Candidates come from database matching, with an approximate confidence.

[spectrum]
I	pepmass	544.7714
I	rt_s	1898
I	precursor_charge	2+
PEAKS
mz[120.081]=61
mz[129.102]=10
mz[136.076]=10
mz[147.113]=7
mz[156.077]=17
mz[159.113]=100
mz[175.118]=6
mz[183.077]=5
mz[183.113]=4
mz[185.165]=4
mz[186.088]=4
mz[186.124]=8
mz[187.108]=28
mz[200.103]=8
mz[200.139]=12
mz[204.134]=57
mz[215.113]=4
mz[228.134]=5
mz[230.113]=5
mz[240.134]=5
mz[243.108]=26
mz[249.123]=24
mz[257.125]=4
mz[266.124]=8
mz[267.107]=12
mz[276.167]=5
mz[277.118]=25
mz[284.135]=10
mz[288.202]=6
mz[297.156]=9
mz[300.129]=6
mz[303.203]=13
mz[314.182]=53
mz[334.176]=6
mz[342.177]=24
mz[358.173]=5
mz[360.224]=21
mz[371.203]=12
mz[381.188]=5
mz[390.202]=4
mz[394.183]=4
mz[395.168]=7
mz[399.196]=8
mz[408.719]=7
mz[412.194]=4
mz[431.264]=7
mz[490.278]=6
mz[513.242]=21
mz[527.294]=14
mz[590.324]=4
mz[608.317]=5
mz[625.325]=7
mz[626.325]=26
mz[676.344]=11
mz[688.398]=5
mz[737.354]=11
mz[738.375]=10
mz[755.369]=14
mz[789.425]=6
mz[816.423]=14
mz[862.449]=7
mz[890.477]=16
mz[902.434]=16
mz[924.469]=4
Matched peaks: 120.081 imm. F; 156.077 y1; 159.113 a2; 187.108 b2; 257.125 y4++; 266.124 y2-H2O; 267.107 y2-NH3; 284.135 y2; 334.176 b3; 358.173 internal TQQ; 390.202 internal FEL; 394.183 y3-H2O; 395.168 y3-NH3; 412.194 y3; 513.242 y4; 608.317 y5-H2O; 626.325 y5; 737.354 y6-H2O; 755.369 y6; 902.434 y7
Possible sequences:
- SVFELTQQH - 99%
Chemical formula: C48H73N13O16 | Calculated monoisotopic mass: 1087.5298 Da | Error: -1.4 ppm | Matched intensity: 42% | Species: Escherichia coli | Specificity: one end was not made by the enzyme

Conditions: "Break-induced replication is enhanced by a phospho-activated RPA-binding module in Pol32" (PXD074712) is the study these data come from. Species in the dataset: Escherichia coli and Saccharomyces cerevisiae. Sample conditions: material: recombinant Trx-Pol32 RBM (aa 248-264) fusion protein expressed in E. coli; treatment: in vitro kinase reaction with TAP-tagged Cdc7. Protease for the digest: trypsin. Acquired on Orbitrap Exploris 480 with HCD.